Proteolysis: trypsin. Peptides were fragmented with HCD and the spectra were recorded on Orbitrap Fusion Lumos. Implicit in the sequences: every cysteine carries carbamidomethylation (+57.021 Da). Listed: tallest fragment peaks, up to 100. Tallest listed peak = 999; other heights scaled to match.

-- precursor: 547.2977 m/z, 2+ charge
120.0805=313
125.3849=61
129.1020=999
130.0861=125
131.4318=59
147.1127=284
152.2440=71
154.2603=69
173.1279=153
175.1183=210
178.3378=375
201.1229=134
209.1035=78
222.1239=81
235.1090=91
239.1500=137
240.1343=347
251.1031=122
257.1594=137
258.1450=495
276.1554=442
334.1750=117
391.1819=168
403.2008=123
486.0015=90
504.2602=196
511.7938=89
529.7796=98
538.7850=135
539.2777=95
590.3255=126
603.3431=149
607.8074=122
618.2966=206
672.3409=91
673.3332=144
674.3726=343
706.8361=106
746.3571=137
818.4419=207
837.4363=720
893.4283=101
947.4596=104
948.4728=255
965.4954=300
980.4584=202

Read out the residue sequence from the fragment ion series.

With a charge of 2+, the precursor at m/z 547.2977 amounts to 1092.581 Da as a neutral molecule.

y ladder, starting at 19.018 for water plus a proton, read from the C-terminus:
y1 147.1127: +128.0949 = K
y2 276.1554: +129.0427 = E
y3 391.1819: +115.0265 = D
y(n) 674.3726: +283.1907 = an unresolved gap
y(n) 837.4363: +163.0637 = Y
y(n) 965.4954: +128.0591 = Q
Step from the last y ion to MH+: 128.09 = K

b series read N-terminus first; origin at a proton (1.007):
b2 257.1594: +256.1521 = a gap that may be K + Q (this step gives no order)
b(n) 590.3255: +333.1661 = a gap that may be F + W (this step gives no order)
b(n) 818.4419: +228.1164 = a gap that may be D + L/I, or E + V (this step gives no order)
From the final b ion to the whole peptide (MH+ minus water): 257.14 = a gap that may be A + W, or E + K, or R + T (this step gives no order)

Given the precursor mass, the b ion at 590.3255 and the y ion at 674.3726 break bonds that are 170.10 apart: a gap that may be A + V, or G + L/I (this step gives no order)
Given the precursor mass, the b ion at 590.3255 and the y ion at 391.1819 break bonds that are 113.09 apart: L/I

From these steps alone: KQY<170.10>LDEK. L is written for L/I.

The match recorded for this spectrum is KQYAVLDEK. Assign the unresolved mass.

Gap 170.10 -> AV (170.106)
Calculated mass 1092.582 Da; observed 1092.581 Da.

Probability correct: 0.99
Annotation: 129.10 = y1-H2O | 130.09 = y1-NH3 | 147.11 = y1 | 235.11 = int. YA | 239.15 = b2-H2O | 240.13 = b2-NH3 | 257.16 = b2 | 258.15 = y2-H2O | 276.16 = y2 | 334.18 = int. YAV | 391.18 = y3 | 403.20 = b3-NH3 | 538.79 = prec-NH3++ | 590.33 = b5 | 674.37 = y6 | 818.44 = b7 | 837.44 = y7 | 948.47 = y8-NH3 | 965.50 = y8
Apparently also in the isolation window: LSFQNNSQR [z=2] - 175.12 = y1 | 201.12 = b2 | 618.30 = y5 | 746.36 = y6 | 893.43 = y7 | 980.46 = y8